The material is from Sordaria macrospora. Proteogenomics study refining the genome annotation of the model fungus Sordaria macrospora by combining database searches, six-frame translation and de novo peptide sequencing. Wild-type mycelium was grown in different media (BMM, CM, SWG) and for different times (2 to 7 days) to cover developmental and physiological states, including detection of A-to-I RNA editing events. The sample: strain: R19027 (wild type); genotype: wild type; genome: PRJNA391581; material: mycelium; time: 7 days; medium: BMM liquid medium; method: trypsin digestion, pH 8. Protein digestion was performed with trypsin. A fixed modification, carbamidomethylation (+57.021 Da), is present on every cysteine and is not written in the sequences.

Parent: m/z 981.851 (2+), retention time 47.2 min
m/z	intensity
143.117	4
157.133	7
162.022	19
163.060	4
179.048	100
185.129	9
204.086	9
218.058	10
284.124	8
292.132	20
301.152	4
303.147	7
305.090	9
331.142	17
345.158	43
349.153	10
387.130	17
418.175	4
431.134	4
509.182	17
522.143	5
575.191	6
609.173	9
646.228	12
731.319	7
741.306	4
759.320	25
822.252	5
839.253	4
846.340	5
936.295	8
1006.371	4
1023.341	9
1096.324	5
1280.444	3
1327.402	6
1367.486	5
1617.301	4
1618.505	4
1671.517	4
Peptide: AICPEGMSCCNSSCGIC (0.99)
PTMs: only the fixed ones | Formula: C72H119N23O29S6 | Calculated monoisotopic mass: 1961.6868 Da | Explained intensity: 72% | Cleavages seen: 11 of 16 | Species: Sordaria macrospora | Neutral mass: 1961.687 Da | Cleavage: one end was not made by the enzyme
Peak annotations:
179.048 y1 +C
292.132 y2 +I
349.153 y3 +G
509.182 y4 +C
185.129 b2 +AI
345.158 b3 +C
759.320 b7
846.340 b8 +S
1006.371 b9 +C
1280.444 b11 +CN
1367.486 b12 +S
331.142 y3-H2O
741.306 b7-H2O
157.133 a2
731.319 a7
218.058 internal-CG
284.124 internal-PEG
305.090 internal-SCG
387.130 internal-CPE
418.175 internal-SCGI
522.143 internal-SCCN